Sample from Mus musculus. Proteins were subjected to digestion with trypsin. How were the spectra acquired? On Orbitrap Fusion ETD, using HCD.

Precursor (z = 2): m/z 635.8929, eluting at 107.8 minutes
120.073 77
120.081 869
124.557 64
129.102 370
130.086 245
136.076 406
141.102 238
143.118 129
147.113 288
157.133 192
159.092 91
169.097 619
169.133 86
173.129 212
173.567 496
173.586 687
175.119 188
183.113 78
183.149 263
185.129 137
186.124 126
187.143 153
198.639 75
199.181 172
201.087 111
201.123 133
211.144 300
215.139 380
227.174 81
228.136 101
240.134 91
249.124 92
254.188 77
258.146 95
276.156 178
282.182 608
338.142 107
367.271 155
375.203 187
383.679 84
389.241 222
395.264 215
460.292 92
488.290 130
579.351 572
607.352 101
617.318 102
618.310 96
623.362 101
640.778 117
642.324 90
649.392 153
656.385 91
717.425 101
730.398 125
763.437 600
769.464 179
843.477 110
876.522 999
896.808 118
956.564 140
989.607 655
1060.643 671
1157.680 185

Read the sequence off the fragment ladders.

For the precursor at m/z 635.8929 in charge state 2+, the neutral mass is 1269.771 Da.

y ladder (C-terminus first), start = water + proton (19.018):
y1 147.113: +128.095 = K
y2 276.156: +129.043 = E
y3 389.241: +113.085 = L/I
y5 649.392: +260.151 = possibly F + L/I (order not shown)
y6 763.437: +114.045 = N
y7 876.522: +113.085 = L/I
y8 989.607: +113.085 = L/I
y9 1060.643: +71.036 = A
Step from the final y ion to the whole peptide (MH+): 210.14 = possibly L/I + P (order not shown)

b series | from N-terminus | start H+ (1.007):
b2 211.144: +210.137 = possibly L/I + P (order not shown)
b3 282.182: +71.038 = A
b4 395.264: +113.082 = L/I
b(n) 769.464: +374.200 = a gap (residues unknown)

The complement of y 649.392 lies 147.07 from b 769.464: F
The complement of y 389.241 lies 113.08 from b 769.464: L/I

Combined: [210.137 Da]ALLNFLLEK. These steps give only the mass of each gap. L is written for L/I.

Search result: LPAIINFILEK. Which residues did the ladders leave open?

- LP: calculated 210.137, observed 210.137
Its calculated mass is 1269.770 Da, and the precursor gives 1269.771.

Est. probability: 99%
Matched peaks: y(7) at 876.522, F immonium at 120.081, y(9) at 1060.643, y(8) at 989.607, internal PA at 169.097, b(3) at 282.182, y(6) at 763.437, y(10)++ at 579.351, y(1)-H2O at 129.102, b(2) at 211.144, y(1) at 147.113, a(2) at 183.149, y(1)-NH3 at 130.086, internal PA-CO at 141.102, y(3) at 389.241, b(4) at 395.264, internal AI-CO at 157.133, internal INF at 375.203, b(7) at 769.464, y(2) at 276.156, internal II-CO at 199.181, a(4) at 367.271, y(5) at 649.392, internal AI at 185.129, internal IINF at 488.290, internal IN at 228.136, y(2)-H2O at 258.146, internal II at 227.174, a(3) at 254.188